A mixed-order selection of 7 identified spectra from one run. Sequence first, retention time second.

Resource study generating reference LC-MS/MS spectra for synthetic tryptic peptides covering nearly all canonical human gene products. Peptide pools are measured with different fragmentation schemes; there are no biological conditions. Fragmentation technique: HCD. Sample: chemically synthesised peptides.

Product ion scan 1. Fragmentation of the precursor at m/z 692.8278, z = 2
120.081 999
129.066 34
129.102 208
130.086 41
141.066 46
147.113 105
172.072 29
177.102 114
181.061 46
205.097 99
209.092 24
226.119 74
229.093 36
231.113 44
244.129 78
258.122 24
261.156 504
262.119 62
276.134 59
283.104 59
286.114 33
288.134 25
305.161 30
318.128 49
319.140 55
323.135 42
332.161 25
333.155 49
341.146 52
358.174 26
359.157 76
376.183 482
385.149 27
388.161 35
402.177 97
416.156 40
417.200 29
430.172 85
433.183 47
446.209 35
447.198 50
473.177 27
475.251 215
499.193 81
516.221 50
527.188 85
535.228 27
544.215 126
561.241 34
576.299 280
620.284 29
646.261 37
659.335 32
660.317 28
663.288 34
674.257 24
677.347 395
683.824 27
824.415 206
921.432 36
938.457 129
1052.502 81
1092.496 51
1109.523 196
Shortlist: {"AGFGNNFTTVDNK": "near certain, 99%"}
Peak labels:
  120.081 Imm-F
  129.066 b2
  129.102 y1-H2O
  130.086 y1-NH3
  147.113 y1
  172.072 int. GN
  177.102 int. GF-CO
  205.097 int. GF
  229.093 int. NN
  244.129 y2-NH3
  258.122 b3-H2O
  261.156 y2
  262.119 int. NF
  276.134 b3
  286.114 int. GNN
  305.161 a4
  319.140 int. FGN
  333.155 b4
  358.174 y3-H2O
  359.157 y3-NH3
  376.183 y3
  417.200 int. TTVD
  430.172 b5-NH3
  433.183 int. FGNN
  447.198 b5
  475.251 y4
  544.215 b6-NH3
  561.241 b6
  576.299 y5
  620.284 y11-NH3 2+
  659.335 y6-H2O
  660.317 y6-NH3
  677.347 y6
  683.824 prec-H2O 2+
  824.415 y7
  921.432 y8-NH3
  938.457 y8
  1052.502 y9
  1092.496 y10-NH3
  1109.523 y10
Eluted at 31.3 min

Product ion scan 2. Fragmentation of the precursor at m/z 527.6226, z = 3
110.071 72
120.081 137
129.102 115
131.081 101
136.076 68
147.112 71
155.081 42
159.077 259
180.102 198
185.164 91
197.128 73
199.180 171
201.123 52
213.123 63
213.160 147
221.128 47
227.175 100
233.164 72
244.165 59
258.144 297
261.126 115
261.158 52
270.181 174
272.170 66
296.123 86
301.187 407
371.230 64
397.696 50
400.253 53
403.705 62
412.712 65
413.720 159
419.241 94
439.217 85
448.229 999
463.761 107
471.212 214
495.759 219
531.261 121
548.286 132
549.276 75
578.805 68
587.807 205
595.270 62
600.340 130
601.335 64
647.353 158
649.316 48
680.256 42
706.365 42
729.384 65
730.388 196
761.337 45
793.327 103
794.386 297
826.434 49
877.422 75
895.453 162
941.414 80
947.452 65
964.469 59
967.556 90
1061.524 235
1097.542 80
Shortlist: {"TGVLLPSSPEAEVPGK": "near certain, 99%"}
Peak labels:
  129.102 y1-H2O
  131.081 a2
  147.112 y1
  159.077 b2
  258.144 b3
  270.181 int. GVL
  301.187 y3
  371.230 b4
  400.253 y4
  413.720 y8 2+
  448.229 y9-H2O 2+
  549.276 y11 2+
  600.340 y6
  729.384 y7
  826.434 y8
  895.453 y9-H2O
  1097.542 y11
Eluted at 32.3 min

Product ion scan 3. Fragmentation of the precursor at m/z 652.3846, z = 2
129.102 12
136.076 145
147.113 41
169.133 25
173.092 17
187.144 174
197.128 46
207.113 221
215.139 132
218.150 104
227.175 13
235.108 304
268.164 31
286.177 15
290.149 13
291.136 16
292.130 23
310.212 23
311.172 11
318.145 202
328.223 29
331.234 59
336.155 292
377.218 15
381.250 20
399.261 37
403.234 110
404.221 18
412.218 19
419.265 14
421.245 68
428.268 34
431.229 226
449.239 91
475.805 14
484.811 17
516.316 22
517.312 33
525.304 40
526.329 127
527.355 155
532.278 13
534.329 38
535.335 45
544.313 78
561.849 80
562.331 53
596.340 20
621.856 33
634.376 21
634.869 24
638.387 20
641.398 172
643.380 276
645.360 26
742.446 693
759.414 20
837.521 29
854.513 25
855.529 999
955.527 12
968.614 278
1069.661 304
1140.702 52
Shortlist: {"YATILTNPVIAK": "near certain, 99%"}
Peak labels:
  129.102 y1-H2O
  136.076 Imm-Y
  147.113 y1
  169.133 int. PV-CO
  173.092 int. AT
  187.144 int. TI-CO
  197.128 int. PV
  207.113 a2
  215.139 int. TI
  218.150 y2
  227.175 int. IL
  235.108 b2
  268.164 int. ATI-H2O
  286.177 int. ATI
  310.212 int. PVI
  311.172 int. NPV
  318.145 b3-H2O
  328.223 int. TIL
  331.234 y3
  336.155 b3
  381.250 int. PVIA
  399.261 int. ATIL
  412.218 int. TNPV
  419.265 y8-H2O 2+
  421.245 a4
  428.268 y8 2+
  431.229 b4-H2O
  449.239 b4
  475.805 y9-H2O 2+
  484.811 y9 2+
  526.329 y10-H2O 2+
  527.355 y5
  535.335 y10 2+
  544.313 b5-H2O
  561.849 y11-H2O 2+
  641.398 y6
  643.380 prec-H2O 2+
  645.360 b6-H2O
  742.446 y7
  837.521 y8-H2O
  855.529 y8
  955.527 b9-H2O
  968.614 y9
  1069.661 y10
  1140.702 y11
Eluted at 40.9 min

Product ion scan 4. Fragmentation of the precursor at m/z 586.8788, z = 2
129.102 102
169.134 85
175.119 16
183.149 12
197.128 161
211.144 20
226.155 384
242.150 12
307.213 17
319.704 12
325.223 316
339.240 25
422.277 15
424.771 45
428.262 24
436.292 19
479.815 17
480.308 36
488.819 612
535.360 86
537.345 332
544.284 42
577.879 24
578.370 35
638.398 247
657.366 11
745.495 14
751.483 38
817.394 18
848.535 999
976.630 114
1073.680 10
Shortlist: {"VPKPIPLPGVR": "near certain, 99%"}
Peak labels:
  169.134 a2
  175.119 y1
  183.149 int. PI-CO
  197.128 b2
  211.144 int. PI
  226.155 int. PK
  307.213 b3-H2O
  319.704 y6 2+
  325.223 b3
  339.240 int. KPI
  422.277 b4
  424.771 y8 2+
  428.262 y4
  436.292 int. PKPI
  480.308 y9-NH3 2+
  488.819 y9 2+
  535.360 b5
  537.345 y10 2+
  577.879 prec-H2O 2+
  578.370 prec-NH3 2+
  638.398 y6
  745.495 b7
  751.483 y7
  848.535 y8
  976.630 y9
  1073.680 y10
Eluted at 34.3 min

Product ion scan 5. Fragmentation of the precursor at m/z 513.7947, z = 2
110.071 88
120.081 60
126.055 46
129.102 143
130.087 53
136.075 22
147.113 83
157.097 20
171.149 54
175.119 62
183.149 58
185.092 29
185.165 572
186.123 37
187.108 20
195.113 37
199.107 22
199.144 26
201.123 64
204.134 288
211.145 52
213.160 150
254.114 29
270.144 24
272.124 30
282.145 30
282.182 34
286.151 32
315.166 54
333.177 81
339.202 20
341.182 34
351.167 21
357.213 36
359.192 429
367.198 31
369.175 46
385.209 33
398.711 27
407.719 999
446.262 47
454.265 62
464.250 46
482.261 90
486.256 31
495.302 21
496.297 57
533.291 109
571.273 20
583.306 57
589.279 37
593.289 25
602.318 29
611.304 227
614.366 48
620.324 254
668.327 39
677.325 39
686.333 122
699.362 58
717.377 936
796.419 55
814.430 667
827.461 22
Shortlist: {"VLPPSSLEGK": "near certain, 99%"}
Peak labels:
  129.102 y1-H2O
  130.087 y1-NH3
  147.113 y1
  157.097 int. PS-CO
  183.149 int. LP-CO
  185.092 int. PS
  185.165 a2
  186.123 y2-H2O
  187.108 y2-NH3
  195.113 int. PP
  201.123 int. SL
  204.134 y2
  211.145 int. LP
  213.160 b2
  254.114 int. PSS-H2O
  272.124 int. PSS
  282.145 int. PPS
  315.166 y3-H2O
  333.177 y3
  359.192 y7 2+
  369.175 int. PPSS
  385.209 int. PSSL
  398.711 y8-H2O 2+
  407.719 y8 2+
  446.262 y4
  482.261 int. PPSSL
  533.291 y5
  571.273 int. PSSLEG
  602.318 y6-H2O
  611.304 int. PPSSLE
  620.324 y6
  699.362 y7-H2O
  717.377 y7
  796.419 y8-H2O
  814.430 y8
Eluted at 27.4 min

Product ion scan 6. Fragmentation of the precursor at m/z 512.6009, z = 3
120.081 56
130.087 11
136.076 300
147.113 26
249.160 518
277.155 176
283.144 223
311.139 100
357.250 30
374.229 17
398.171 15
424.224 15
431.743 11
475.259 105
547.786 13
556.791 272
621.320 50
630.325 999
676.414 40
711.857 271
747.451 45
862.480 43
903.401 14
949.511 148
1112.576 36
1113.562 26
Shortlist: {"LYFYSDAYRPLK": "near certain, 99%"}
Peak labels:
  120.081 Imm-F
  130.087 y1-NH3
  136.076 Imm-Y
  147.113 y1
  249.160 a2
  277.155 b2
  283.144 int. YF-CO
  311.139 int. YF
  357.250 y3
  374.229 y6 2+
  398.171 int. FYS
  424.224 b3
  431.743 y7 2+
  475.259 y8 2+
  547.786 y9-H2O 2+
  556.791 y9 2+
  621.320 y10-H2O 2+
  630.325 y10 2+
  676.414 y5
  711.857 y11 2+
  747.451 y6
  862.480 y7
  949.511 y8
  1112.576 y9
Eluted at 37.4 min

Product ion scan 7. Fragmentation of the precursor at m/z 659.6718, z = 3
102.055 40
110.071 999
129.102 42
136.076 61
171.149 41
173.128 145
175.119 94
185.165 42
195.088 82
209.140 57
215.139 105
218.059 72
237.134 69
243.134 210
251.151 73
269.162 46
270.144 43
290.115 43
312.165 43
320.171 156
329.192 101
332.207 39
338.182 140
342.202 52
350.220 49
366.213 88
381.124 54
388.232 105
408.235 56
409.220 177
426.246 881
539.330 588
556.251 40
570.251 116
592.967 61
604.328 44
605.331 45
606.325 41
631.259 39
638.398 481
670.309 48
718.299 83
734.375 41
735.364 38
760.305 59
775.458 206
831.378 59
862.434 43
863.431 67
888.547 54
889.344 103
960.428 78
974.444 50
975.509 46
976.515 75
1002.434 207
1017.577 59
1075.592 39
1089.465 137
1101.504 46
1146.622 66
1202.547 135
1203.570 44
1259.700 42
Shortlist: {"SLHGC(+57.02)YLEELHVLPPGR": "near certain, 99%"}
Peak labels:
  102.055 Imm-E
  110.071 Imm-H
  136.076 Imm-Y
  173.128 a2
  175.119 y1
  195.088 int. HG
  209.140 int. HV-CO
  215.139 int. LE-CO
  218.059 int. GC(+57.02)
  237.134 int. HV
  243.134 int. LE
  251.151 int. LH
  312.165 y3-NH3
  320.171 b3-H2O
  329.192 y3
  338.182 b3
  350.220 int. LHV
  381.124 int. GC(+57.02)Y
  388.232 y7 2+
  408.235 y4-H2O
  409.220 y4-NH3
  426.246 y4
  539.330 y5
  592.967 y15 3+
  638.398 y6
  670.309 b11 2+
  718.299 b6
  775.458 y7
  831.378 b7
  888.547 y8
  960.428 b8
  1017.577 y9
  1089.465 b9
  1146.622 y10
  1202.547 b10
  1259.700 y11
Eluted at 39.3 min